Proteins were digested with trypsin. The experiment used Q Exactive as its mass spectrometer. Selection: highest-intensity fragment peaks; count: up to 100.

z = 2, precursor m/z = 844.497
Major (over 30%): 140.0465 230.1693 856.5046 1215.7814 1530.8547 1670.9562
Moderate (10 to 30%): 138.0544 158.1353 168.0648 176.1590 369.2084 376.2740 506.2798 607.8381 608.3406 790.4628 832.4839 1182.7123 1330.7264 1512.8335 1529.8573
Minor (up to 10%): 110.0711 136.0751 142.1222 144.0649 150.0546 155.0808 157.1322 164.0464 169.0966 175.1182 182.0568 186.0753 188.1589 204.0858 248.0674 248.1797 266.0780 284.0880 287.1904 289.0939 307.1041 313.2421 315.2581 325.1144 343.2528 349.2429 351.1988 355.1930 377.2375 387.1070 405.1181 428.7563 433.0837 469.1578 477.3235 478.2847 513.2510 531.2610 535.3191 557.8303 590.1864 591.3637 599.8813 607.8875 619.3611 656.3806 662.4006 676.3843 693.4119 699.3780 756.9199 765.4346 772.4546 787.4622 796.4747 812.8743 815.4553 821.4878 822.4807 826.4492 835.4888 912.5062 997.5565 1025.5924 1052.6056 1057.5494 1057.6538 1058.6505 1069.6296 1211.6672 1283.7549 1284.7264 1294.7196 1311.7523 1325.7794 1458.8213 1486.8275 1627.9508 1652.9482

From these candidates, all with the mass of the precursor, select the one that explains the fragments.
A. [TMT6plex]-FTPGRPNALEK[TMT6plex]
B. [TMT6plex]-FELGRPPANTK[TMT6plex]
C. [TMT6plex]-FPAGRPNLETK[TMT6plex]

B = [TMT6plex]-FELGRPPANTK[TMT6plex].

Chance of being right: 0.99
Fragment ions:
230.1693,intact tag
349.2429,a1
376.2740,y1
377.2375,b1
428.7563,y6(2+)
477.3235,y2
478.2847,a2
506.2798,b2
535.3191,y8(2+)
591.3637,y3
619.3611,b3
656.3806,y10(2+)
662.4006,y4
676.3843,b4
815.4553,b5-NH3
832.4839,b5
835.4888,prec-H2O(2+)
856.5046,y6
912.5062,b6-NH3
1052.6056,y8-NH3
1069.6296,y8
1182.7123,y9
1211.6672,b9
1311.7523,y10